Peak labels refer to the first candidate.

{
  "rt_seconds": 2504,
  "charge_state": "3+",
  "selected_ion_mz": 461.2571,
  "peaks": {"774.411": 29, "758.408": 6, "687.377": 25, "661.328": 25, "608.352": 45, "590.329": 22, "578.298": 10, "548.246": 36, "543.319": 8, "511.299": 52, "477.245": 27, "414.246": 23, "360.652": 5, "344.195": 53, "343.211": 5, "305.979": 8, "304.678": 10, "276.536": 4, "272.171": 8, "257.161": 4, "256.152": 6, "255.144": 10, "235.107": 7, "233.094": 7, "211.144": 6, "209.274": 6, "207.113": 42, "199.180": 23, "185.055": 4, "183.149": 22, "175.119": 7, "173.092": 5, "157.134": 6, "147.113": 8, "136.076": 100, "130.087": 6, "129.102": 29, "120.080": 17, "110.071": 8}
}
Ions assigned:
175.119  y_1
272.171  y_2
343.211  y_3
414.246  y_4
511.299  y_5
256.152  y_5^2+
608.352  y_6
304.678  y_6^2+
578.298  y_10^2+
774.411  b_6
255.144  y_2-NH3
199.180  a_2
548.246  int(ERFD)
120.080  Imm-F
Hits:
* LLERFDPPAAPR [secure]
Calculated monoisotopic mass: 1380.7514 Da
Explained intensity: 39%
Protein: Taperin (TPRN, Q4KMQ1)
Organism: Homo sapiens
Order not shown by the fragments: E3-D6

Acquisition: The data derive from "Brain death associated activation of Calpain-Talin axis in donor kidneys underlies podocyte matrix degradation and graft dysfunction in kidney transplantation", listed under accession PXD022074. Species sampled: Homo sapiens. The sample: run type: fraction series; material: kidney cortex biopsy, pooled; fraction: gel slice 08. The protease here was trypsin. Instrument = Q Exactive HF.